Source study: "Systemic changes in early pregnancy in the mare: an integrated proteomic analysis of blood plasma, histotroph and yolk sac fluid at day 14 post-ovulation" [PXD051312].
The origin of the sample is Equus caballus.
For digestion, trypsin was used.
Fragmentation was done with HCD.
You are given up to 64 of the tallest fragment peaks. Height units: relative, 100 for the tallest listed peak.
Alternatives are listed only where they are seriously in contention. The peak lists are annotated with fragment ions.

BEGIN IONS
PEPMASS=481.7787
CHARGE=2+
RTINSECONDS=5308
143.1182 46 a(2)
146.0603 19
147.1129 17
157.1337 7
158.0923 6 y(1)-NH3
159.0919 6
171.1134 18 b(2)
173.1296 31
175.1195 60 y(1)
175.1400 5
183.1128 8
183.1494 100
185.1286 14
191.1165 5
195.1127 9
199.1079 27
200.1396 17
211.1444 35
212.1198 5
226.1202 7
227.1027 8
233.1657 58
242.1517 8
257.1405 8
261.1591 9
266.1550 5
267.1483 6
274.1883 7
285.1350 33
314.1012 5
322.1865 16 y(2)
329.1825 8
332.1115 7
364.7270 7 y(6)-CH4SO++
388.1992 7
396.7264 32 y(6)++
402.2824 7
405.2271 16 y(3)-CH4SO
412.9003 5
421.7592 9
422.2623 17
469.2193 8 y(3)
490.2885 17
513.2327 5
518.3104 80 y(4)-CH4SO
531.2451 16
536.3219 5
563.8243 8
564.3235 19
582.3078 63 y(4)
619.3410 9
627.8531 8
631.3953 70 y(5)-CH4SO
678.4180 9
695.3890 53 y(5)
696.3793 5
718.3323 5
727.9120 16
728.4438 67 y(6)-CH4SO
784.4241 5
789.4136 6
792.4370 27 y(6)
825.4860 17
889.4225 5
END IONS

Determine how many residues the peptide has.
8 residues.

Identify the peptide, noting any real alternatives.
GLPLLM[Oxidation]FR
Confidence: 0.99